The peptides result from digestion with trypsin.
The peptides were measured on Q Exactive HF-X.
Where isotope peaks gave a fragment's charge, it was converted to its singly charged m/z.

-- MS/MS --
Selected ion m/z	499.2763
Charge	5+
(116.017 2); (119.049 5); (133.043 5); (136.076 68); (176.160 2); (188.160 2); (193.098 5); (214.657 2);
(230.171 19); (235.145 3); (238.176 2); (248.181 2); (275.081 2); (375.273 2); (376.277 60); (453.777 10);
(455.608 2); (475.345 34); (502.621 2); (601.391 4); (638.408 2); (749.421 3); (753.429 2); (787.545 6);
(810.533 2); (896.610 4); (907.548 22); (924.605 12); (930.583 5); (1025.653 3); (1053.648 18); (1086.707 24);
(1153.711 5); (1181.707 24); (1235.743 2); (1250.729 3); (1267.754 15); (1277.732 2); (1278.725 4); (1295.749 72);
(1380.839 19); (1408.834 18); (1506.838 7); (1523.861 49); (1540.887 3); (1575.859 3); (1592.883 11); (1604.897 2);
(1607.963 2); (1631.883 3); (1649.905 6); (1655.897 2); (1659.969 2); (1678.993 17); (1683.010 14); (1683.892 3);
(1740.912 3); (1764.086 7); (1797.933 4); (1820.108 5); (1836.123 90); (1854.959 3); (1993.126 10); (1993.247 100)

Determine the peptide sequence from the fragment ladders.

Neutral mass 2491.345 Da (precursor m/z 499.2763, 5+).

The y ions, taken from the C-terminus, build up from water plus a proton (19.018):
y1 376.277: +357.259 = K(+229.16)
y2 475.345: +99.068 = V
y3 638.408: +163.063 = Y
The gap from the last y ion to the whole peptide (MH+) is 1853.94, which corresponds to a gap that this step does not resolve

The b ladder begins at 1.007 (a proton) and is read from the N-terminus:
b 787.545: +786.538 = a gap that this step does not resolve
b 924.605: +137.060 = H
b 1053.648: +129.043 = E
b 1181.707: +128.059 = Q
b 1295.749: +114.042 = N
b 1408.834: +113.085 = L/I
b 1523.861: +115.027 = D
b 1683.892: +160.031 = C(+57.02)
b 1740.912: +57.020 = G
b 1797.933: +57.021 = G
b 1854.959: +57.026 = G
MH+ - H2O - last b ion: 619.38 = a gap that this step does not resolve

Together the steps give <786.538>HEQNLDC[+57.0215]GGGYVK[+229.1629], with each open stretch written as its mass. Any L could be I.

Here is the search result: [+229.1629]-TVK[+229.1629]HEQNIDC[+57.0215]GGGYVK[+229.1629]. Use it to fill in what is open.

786.538 = [+229.1629]-TVK[+229.1629] (calculated 786.537)
Peptide mass: 2491.346 Da (calculated).

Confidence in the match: 99%
Fragment matches: 133.043 -> imm. C(cam) | 136.076 -> imm. Y | 230.171 -> tag ion | 238.176 -> y2^2+ | 275.081 -> int. C[+57.0215]GG | 376.277 -> y1 | 475.345 -> y2 | 638.408 -> y3 | 753.429 -> b9-H2O^2+ | 787.545 -> b3 | 896.610 -> a4 | 924.605 -> b4 | 1025.653 -> a5 | 1053.648 -> b5 | 1153.711 -> a6 | 1181.707 -> b6 | 1267.754 -> a7 | 1277.732 -> b7-H2O | 1278.725 -> b7-NH3 | 1295.749 -> b7 | 1380.839 -> a8 | 1408.834 -> b8 | 1506.838 -> b9-NH3 | 1523.861 -> b9 | 1655.897 -> a10 | 1683.892 -> b10 | 1740.912 -> b11 | 1797.933 -> b12 | 1854.959 -> b13